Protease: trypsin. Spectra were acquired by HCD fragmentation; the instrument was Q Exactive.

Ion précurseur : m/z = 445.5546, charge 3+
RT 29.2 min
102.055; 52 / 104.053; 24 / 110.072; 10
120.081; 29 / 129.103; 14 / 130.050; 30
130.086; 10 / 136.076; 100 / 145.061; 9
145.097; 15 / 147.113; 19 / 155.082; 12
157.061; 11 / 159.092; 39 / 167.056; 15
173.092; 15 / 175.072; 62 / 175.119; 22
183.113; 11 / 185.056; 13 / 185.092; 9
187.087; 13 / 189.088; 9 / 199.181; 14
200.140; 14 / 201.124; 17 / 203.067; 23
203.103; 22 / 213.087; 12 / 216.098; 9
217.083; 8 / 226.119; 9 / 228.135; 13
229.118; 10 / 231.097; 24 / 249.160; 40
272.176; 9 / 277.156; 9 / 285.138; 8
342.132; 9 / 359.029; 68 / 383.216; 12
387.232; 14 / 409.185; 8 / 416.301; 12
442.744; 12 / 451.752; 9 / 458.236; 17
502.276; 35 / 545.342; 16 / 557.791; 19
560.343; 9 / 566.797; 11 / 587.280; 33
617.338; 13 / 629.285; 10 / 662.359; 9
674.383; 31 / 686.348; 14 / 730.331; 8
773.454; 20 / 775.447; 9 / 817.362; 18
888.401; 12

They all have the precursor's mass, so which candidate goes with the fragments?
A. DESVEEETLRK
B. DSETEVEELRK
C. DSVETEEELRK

Candidate B.

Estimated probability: 0.99
Peak assignments:
  102.055 Imm-E
  129.103 y(1)-H2O
  130.086 y(1)-NH3
  147.113 y(1)
  175.072 a(2)
  185.056 b(2)-H2O
  200.140 y(3)-NH3^2+
  203.067 b(2)
  387.232 y(6)^2+
  416.301 y(3)
  442.744 y(7)-H2O^2+
  451.752 y(7)^2+
  502.276 y(8)^2+
  545.342 y(4)
  557.791 y(9)-H2O^2+
  566.797 y(9)^2+
  674.383 y(5)
  773.454 y(6)